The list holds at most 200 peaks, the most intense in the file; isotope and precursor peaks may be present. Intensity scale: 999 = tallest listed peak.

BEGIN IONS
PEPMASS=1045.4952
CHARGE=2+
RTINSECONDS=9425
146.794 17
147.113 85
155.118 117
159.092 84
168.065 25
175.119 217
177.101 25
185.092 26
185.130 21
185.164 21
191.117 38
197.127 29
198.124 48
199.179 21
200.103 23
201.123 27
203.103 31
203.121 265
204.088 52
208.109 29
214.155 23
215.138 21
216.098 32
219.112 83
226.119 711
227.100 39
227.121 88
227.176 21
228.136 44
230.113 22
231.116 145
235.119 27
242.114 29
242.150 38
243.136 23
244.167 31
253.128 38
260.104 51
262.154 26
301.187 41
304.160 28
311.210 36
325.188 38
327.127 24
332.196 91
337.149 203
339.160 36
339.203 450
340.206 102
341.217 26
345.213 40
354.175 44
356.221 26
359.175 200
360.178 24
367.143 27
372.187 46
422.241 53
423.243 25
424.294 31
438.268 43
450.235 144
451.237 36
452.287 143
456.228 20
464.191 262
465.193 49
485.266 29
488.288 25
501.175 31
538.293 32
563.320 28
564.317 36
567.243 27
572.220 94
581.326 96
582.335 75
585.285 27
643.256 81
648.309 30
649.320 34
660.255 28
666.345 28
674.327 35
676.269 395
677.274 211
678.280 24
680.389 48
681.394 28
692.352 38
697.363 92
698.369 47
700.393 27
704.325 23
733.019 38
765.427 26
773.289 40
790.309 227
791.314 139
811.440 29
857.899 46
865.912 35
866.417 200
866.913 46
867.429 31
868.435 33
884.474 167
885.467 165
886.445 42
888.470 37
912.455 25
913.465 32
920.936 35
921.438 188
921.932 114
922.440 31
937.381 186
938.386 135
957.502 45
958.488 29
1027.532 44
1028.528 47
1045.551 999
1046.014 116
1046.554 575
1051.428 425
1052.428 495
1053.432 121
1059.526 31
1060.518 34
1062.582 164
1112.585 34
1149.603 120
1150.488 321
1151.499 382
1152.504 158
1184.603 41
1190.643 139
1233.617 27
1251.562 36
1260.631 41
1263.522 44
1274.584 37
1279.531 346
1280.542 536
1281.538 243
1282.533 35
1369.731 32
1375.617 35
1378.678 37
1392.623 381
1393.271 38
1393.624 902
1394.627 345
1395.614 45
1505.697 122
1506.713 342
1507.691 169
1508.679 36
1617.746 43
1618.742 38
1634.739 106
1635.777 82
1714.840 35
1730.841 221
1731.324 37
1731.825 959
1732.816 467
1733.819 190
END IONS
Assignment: VMQPQ(deam)ILEVNFNPDC(cam)ER
Probability: 55%
Runners-up: VMQPQILEVNFNPDC(cam)ER as its M+1 isotope (45%)
The extra dalton could be deamidation or an isotope peak.
Observed mass: 2088.976 Da
Ion assignments (top candidate):
ion	m/z
y1	175.12
a2	203.12
b2	231.12
y2	304.16
internal-NPD	327.13
b3	359.18
b3 isotope	360.18
b4	456.23
y3	464.19
y3 isotope	465.19
y9-NH3^2	567.24
y5	676.27
y5 isotope	677.27
y5 2nd isotope	678.28
y6-NH3	773.29
y6	790.31
y6 isotope	791.31
b7	811.44
y14-NH3^2	857.90
y14^2	866.42
y14^2 isotope	866.91
y15-H2O^2	921.44
y15-H2O^2 isotope	921.93
y15-H2O^2 2nd isotope	922.44
y7	937.38
y7 isotope	938.39
y8	1051.43
y8 isotope	1052.43
y8 2nd isotope	1053.43
y9	1150.49
y9 isotope	1151.50
y9 2nd isotope	1152.50
y10	1279.53
y10 isotope	1280.54
y10 2nd isotope	1281.54
y10 3rd isotope	1282.53
y11-NH3	1375.62
y11	1392.62
y12	1505.70
y13-NH3	1617.75
y13-NH3 isotope	1618.74
y13	1634.74
y14	1731.83
y14 isotope	1732.82
y14 2nd isotope	1733.82

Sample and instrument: The sample under study is from Homo sapiens. Sample details: strain: OVISE; material: cultured cells; genotype: ARID1A mutant with tet-inducible wild-type ARID1A; treatment: vehicle (DMSO); time: 96 h; medium: RPMI 1640 with 10% fetal calf serum. Digestion protease: trypsin. Ion dissociation was performed by HCD.